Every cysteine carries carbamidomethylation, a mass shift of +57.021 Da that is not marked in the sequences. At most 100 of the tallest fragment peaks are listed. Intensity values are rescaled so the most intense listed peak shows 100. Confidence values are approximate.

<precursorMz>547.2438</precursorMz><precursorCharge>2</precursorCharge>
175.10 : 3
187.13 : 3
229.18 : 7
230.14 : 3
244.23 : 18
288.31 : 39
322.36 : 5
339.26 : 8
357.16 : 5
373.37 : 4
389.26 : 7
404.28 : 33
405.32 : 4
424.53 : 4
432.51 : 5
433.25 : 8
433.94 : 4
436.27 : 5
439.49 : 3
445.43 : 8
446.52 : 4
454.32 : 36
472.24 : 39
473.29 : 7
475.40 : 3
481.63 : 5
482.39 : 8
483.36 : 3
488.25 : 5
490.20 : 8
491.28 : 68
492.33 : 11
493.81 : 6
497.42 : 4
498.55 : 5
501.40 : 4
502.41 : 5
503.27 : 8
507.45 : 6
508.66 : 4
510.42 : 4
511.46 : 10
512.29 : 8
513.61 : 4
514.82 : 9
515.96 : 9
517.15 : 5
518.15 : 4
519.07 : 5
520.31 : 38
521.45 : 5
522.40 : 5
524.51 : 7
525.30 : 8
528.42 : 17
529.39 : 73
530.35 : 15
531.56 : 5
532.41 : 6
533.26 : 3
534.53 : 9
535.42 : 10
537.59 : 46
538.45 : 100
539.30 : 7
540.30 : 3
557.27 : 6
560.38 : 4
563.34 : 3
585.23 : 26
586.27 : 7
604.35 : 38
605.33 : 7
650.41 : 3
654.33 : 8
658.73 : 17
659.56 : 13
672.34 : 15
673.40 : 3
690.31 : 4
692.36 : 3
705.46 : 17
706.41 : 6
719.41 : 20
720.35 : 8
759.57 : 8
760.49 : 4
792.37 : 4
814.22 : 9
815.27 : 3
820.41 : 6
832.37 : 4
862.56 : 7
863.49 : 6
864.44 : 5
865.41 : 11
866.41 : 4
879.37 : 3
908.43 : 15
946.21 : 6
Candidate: EGSTDLSCPK (0.99)
Mods: only the fixed ones; Chemical formula: C43H72N12O19S; Calculated monoisotopic mass: 1092.4757 Da; Intensity explained: 41%; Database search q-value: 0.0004; Protein match: Uncharacterized protein (CGI_10025092, K1R199); Position in protein: 317-326; Taxon: Magallana gigas; Order taken from the database: E1-G2, P9-K10
Fragment ions: 244.23 = y2 +PK | 404.28 = y3 +C | 491.28 = y4 +S | 604.35 = y5 +L | 719.41 = y6 +D | 820.41 = y7 +T | 454.32 = y8²⁺ +S | 187.13 = b2 +EG | 490.20 = b5 +STD | 690.31 = b7 +LS | 445.43 = y8-H2O²⁺ | 357.16 = b4-H2O | 472.24 = b5-H2O | 585.23 = b6-H2O | 672.34 = b7-H2O | 832.37 = b8-H2O | 538.45 = prec-H2O²⁺ | 405.32 = y3 iso1 | 492.33 = y4 iso1 | 605.33 = y5 iso1 | 673.40 = b7-H2O iso1 | 720.35 = y6 iso1

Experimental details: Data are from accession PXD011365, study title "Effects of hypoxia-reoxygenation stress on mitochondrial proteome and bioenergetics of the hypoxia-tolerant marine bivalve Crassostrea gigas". The biological source of the sample is Magallana gigas. Recorded for this sample: material: gill mitochondria; extract: phosphoprotein-enriched mitochondrial proteins. The proteins had been digested by trypsin. Fragment tolerance: 0.5 m/z.